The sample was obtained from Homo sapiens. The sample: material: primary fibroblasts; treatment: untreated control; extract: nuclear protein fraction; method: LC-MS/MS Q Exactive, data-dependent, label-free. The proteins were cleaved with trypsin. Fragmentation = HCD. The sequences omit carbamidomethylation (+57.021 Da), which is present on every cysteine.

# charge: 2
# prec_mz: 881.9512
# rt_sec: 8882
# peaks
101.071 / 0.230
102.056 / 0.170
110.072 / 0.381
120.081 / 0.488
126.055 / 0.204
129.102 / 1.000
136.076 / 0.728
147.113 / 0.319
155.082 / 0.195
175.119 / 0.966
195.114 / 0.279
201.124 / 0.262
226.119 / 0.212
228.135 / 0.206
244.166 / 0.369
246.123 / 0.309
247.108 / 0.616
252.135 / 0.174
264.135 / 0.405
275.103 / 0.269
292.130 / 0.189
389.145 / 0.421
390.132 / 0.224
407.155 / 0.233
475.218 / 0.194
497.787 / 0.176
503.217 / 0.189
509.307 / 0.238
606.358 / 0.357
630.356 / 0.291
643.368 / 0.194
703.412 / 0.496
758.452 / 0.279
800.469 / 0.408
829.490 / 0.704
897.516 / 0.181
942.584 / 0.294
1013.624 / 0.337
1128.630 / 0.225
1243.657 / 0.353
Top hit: QYDIDDAIAKNLIDR
Confidence: confident
Modifications: none
Molecular formula: C76H123N21O27
Calculated mass: 1761.8897 Da
Precursor mass error: -1.1 ppm
Matched intensity: 48%
Cleavages seen: 10 of 14
Protein match: Plectin (PLEC, Q15149)
Protein positions: 4339-4353
Protein's organism: Homo sapiens
Precursor neutral mass: 1761.888 Da
Fragment annotation:
  101.071 a1
  136.076 imm(Y)
  175.119 y1
  228.135 int(NL)
  264.135 a2
  275.103 b2-NH3
  292.130 b2
  389.145 b3-H2O
  390.132 b3-NH3
  407.155 b3
  503.217 b4-NH3
  630.356 y5
  758.452 y6
  829.490 y7
  942.584 y8
  1013.624 y9
  1128.630 y10
  1243.657 y11